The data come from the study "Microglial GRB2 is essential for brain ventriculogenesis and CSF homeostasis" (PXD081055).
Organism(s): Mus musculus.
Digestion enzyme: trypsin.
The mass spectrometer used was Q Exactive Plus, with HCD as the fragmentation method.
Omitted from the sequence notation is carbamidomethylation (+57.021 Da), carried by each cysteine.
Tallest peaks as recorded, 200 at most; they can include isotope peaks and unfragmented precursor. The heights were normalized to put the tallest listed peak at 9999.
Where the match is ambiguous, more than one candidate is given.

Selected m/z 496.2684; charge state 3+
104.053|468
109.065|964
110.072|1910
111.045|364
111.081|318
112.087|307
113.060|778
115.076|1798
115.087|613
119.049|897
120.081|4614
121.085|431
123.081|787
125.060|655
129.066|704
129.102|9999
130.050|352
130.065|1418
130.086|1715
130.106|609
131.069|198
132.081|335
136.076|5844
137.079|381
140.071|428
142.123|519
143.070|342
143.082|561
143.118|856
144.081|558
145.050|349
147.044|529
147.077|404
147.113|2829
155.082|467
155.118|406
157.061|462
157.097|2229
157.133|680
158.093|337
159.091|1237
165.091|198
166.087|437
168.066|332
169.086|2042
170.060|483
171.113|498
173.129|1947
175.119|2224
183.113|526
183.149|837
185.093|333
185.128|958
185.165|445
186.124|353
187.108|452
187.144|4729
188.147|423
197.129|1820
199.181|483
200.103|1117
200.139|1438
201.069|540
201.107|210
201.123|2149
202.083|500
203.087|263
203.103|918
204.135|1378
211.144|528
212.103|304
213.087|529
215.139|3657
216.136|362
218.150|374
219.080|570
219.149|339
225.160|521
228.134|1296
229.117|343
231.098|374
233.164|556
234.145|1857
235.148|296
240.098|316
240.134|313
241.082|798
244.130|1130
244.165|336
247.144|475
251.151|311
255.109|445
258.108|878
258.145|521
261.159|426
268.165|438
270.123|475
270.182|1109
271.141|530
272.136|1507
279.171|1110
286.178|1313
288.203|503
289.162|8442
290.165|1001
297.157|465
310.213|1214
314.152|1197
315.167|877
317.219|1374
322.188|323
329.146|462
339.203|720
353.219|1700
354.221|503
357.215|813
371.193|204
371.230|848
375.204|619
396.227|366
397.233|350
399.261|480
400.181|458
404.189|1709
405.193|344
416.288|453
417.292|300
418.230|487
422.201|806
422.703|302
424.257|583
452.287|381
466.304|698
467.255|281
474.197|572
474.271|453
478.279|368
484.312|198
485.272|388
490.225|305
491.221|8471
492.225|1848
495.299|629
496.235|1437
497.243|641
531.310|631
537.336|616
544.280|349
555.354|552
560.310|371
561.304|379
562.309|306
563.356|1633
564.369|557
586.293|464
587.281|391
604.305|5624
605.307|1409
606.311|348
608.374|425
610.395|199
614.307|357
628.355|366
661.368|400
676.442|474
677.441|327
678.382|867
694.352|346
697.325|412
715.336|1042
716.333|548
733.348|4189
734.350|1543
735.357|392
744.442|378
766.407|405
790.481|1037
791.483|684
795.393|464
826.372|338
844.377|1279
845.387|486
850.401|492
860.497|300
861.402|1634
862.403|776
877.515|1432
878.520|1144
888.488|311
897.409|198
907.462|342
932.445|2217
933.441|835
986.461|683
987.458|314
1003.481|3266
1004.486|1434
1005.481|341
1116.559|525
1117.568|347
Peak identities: 175.12 y1 | 289.16 y2 | 404.19 y3 | 491.22 y4 | 604.31 y5 | 733.35 y6 | 861.40 y7 | 932.45 y8 | 1003.48 y9 | 1116.56 y10 | 157.10 b2 | 270.18 b3 | 371.23 b4 | 484.31 b5 | 555.35 b6 | 158.09 y1-NH3 | 272.14 y2-NH3 | 474.20 y4-NH3 | 586.29 y5-H2O | 587.28 y5-NH3 | 715.34 y6-H2O | 844.38 y7-NH3 | 422.20 y7-H2O²⁺ | 986.46 y9-NH3 | 353.22 b4-H2O | 466.30 b5-H2O | 537.34 b6-H2O | 608.37 b7-H2O | 129.10 a2 | 115.09 internal AA-CO | 143.08 internal AA | 157.13 internal IA-CO | 185.13 internal IA | 187.14 internal IT-CO | 197.13 internal IT-H2O | 200.10 internal AQ | 215.14 internal IT | 240.10 internal QE-H2O | 258.11 internal QE | 268.17 internal TIA-H2O | 271.14 internal AAQ | 286.18 internal TIA | 329.15 internal AQE | 357.22 internal TIAA | 371.19 internal QEL | 399.26 internal ITIA | 400.18 internal AAQE | 112.09 imm R-NH3 | 188.15 internal IT-CO isotope | 201.11 internal AQ isotope | 290.17 y2 isotope | 354.22 b4-H2O isotope | 405.19 y3 isotope | 422.70 y7-H2O²⁺ isotope | 492.23 y4 isotope | 605.31 y5 isotope | 606.31 y5 2nd isotope | 716.33 y6-H2O isotope | 734.35 y6 isotope | 735.36 y6 2nd isotope | 845.39 y7-NH3 isotope | 862.40 y7 isotope | 933.44 y8 isotope | 987.46 y9-NH3 isotope | 1004.49 y9 isotope | 1005.48 y9 2nd isotope | 1117.57 y10 isotope
Assignment: GVITIAAQELSDNR [almost certain, 99%]
Molecular formula: C62H107N19O23
Calculated mass: 1485.7787 Da
Matched intensity: 50%
Cleavages seen: 12 of 13
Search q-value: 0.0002
From protein: Copine-2 (Cpne2, P59108)
Organism: Mus musculus
Observed mass: 1485.783 Da
Order not fixed by the main ion series: G1-V2
Probably co-isolated: LSNIFVIGK [z=2] - 147.11 y1 | 201.12 b2 | 204.14 y2 | 315.17 b3 | 317.22 y3 | 416.29 y4 | 563.36 y5 | 676.44 y6 | 790.48 y7 | 877.52 y8